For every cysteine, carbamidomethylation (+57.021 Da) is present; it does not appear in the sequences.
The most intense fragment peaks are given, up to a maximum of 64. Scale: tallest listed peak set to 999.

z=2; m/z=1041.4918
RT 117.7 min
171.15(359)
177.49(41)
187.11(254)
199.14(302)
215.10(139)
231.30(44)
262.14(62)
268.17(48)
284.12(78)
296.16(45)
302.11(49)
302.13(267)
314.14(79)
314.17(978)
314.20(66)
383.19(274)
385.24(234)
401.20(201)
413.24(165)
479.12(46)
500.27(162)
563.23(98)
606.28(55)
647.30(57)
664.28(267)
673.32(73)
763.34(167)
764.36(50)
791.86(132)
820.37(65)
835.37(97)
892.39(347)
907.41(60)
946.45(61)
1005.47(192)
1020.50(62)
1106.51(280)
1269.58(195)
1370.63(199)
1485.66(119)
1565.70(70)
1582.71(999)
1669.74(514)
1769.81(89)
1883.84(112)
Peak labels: y(2) +DK 262.14, y(5) +GDE 563.23, y(6) +T 664.28, y(7) +V 763.34, y(8) +E 892.39, y(9) +I 1005.47, y(10) +T 1106.51, y(11) +Y 1269.58, y(12) +T 1370.63, y(13) +D 1485.66, y(14) +P 1582.71, y(14)^2+ 791.86, y(15) +S 1669.74, y(15)^2+ 835.37, y(17) +DV 1883.84, b(2) +VV 199.14, b(3) +D 314.17, b(4) +V 413.24, b(5) +S 500.27, b(3)-H2O 296.16, a(2) 171.15, a(4) 385.24, int VS 187.11, int VD 215.10, int DVS-H2O 284.12, int DVS 302.13, int PDT 314.14, int VDVS 401.20
Possible sequences:
1. VVDVSPDTYTIEVTGDEDK - 99%
PTMs: none
Formula: C89H140N20O37
Calculated monoisotopic mass: 2080.9688 Da
Intensity explained: 85%
Cleavages seen: 14 of 18
Protein: Acetolactate synthase small subunit (ilvH, O67703)
Residues: 138-156
Organism: Aquifex aeolicus

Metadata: The sample originates from Aquifex aeolicus. Peptides were produced with trypsin as the protease. The instrument was Q Exactive, and the fragmentation method was HCD.